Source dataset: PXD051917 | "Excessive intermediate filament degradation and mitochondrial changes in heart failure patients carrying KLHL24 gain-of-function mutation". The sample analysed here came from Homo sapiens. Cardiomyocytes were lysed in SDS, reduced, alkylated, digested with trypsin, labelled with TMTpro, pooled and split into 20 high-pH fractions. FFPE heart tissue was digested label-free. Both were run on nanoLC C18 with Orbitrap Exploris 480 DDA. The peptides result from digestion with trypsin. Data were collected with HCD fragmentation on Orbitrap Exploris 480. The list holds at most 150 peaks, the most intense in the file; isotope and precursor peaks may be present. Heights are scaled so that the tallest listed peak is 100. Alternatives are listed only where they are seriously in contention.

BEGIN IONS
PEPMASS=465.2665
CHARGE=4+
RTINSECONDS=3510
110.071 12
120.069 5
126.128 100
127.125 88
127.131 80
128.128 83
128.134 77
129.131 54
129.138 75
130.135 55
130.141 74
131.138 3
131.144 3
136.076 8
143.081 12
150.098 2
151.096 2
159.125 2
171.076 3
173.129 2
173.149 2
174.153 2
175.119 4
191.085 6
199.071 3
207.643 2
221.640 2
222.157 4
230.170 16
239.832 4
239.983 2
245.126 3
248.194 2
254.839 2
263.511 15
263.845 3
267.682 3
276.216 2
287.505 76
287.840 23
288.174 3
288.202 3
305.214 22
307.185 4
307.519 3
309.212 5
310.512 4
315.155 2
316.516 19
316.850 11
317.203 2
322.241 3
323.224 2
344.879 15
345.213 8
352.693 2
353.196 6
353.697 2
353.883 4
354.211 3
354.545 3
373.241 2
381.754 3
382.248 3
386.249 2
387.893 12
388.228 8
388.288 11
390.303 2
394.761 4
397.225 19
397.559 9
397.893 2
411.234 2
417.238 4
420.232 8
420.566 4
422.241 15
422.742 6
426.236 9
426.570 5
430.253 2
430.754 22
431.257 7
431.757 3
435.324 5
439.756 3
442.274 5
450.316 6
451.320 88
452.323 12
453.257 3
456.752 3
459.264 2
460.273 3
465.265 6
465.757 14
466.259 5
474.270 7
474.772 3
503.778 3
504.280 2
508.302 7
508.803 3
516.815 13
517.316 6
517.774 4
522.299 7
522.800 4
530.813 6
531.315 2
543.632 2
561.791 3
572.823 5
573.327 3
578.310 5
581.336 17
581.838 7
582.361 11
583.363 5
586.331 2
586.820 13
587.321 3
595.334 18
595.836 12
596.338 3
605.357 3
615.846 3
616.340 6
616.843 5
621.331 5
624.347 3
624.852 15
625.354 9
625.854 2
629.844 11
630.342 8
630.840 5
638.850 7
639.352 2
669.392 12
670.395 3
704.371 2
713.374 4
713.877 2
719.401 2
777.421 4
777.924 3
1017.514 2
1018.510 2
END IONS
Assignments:
126.128 → reporter ion
127.125 → reporter ion
127.131 → reporter ion
128.128 → reporter ion
128.134 → reporter ion
129.131 → reporter ion
129.138 → reporter ion
130.135 → reporter ion
130.141 → reporter ion
131.138 → reporter ion
131.144 → reporter ion
287.505 → b4 3+
287.840 → b4 3+ iso1
288.174 → b4 3+ iso2
305.214 → cleaved tag
309.212 → b2 2+
316.516 → b5 3+
316.850 → b5 3+ iso1
354.211 → b6 3+
354.545 → b6 3+ iso1
373.241 → b3 2+
397.225 → b7 3+
397.559 → b7 3+ iso1
397.893 → b7 3+ iso2
422.241 → b4-NH3 2+
422.742 → b4-NH3 2+ iso1
426.236 → b8 3+
426.570 → b8 3+ iso1
430.754 → b4 2+
431.257 → b4 2+ iso1
431.757 → b4 2+ iso2
451.320 → y1
452.323 → y1 iso1
465.265 → prec 4+
474.270 → b5 2+
474.772 → b5 2+ iso1
522.299 → b6-NH3 2+
522.800 → b6-NH3 2+ iso1
530.813 → b6 2+
531.315 → b6 2+ iso1
582.361 → y2
583.363 → y2 iso1
586.331 → b7-H2O 2+
586.820 → b7-NH3 2+
587.321 → b7-NH3 2+ iso1
595.334 → b7 2+
595.836 → b7 2+ iso1
596.338 → b7 2+ iso2
629.844 → b8-H2O 2+
630.342 → b8-H2O 2+ iso1
630.840 → b8-H2O 2+ iso2
638.850 → b8 2+
639.352 → b8 2+ iso1
669.392 → y3
670.395 → y3 iso1
704.371 → b9 2+
Best match: (+304.21)-RRQDSLESMK(+304.21)
Probability correct: 0.99
Mods: a TMTpro tag on the N-terminus and a TMTpro tag on K10
Formula: C65[13C]14H138N20[15N]4O24S
Bond coverage: 8 of 9
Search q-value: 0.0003
Precursor neutral mass: 1857.037 Da
Residues the ladder does not order: R1-R2